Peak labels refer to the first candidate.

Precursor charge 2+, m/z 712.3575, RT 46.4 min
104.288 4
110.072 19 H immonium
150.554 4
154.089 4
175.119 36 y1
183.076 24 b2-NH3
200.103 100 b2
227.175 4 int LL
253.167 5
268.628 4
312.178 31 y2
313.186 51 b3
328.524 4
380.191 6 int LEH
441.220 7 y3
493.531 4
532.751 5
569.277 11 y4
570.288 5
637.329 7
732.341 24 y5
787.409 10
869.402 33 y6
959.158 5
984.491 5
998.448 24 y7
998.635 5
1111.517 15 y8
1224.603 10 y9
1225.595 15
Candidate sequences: {"AQLLEHYQEHR": 0.99}
Theoretical neutral mass: 1422.7004 Da
Intensity explained: 82%
Cleavages seen: 9 of 10
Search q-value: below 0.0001
Residues the ladder does not order: A1-Q2

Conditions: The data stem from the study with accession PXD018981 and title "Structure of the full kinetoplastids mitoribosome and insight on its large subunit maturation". Species in the dataset: Leishmania tarentolae and Trypanosoma cruzi cruzi. The digest was prepared with trypsin. Acquisition: HCD on Q Exactive.